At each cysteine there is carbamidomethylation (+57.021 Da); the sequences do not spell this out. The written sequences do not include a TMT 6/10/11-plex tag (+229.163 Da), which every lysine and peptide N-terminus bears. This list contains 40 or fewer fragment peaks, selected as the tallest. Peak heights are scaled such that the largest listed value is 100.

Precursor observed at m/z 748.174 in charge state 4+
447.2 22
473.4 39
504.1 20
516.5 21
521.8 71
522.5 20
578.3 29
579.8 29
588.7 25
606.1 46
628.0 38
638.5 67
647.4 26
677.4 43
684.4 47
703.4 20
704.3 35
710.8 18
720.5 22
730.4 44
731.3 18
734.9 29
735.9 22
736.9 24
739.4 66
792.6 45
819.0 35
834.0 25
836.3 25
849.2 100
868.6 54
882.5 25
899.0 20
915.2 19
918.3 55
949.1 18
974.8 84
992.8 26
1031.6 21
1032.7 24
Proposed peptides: {"ESYHFLSTVIDDVVLPKDPK": "very high"}
PTMs: only the fixed ones | Formula: C130[13C]12H224N27[15N]3O39 | Calculated mass: 2988.6781 Da | Explained intensity: 52% | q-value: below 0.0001 | Measured neutral mass: 2988.667 Da | Order taken from the database: E1-F5, P16-D18, P19-K20
Matched peaks: y11++ 849.2, b15++ 974.8, y5++ 521.8, b14++ 918.3, b13++ 868.6, y10++ 792.6, y8++ 677.4, y2 473.4, y7++ 628.0, b12++ 819.0, b10++ 704.3, b9++ 647.4, y14++ 992.8, b5++ 447.2, y12++ 899.0, b6++ 504.1, y13++ 949.1

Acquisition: The origin of the sample is Rattus norvegicus. Sample conditions: strain: Han Wistar (RjHan:WI); time: 12 weeks on diet; diet: CDAA and CSAA animals mixed in one TMT plex. The protease used was trypsin. The fragmentation method was CID, and the measurements were made on Orbitrap Fusion Lumos. Fragment masses are of low resolution, good to about 0.5 m/z.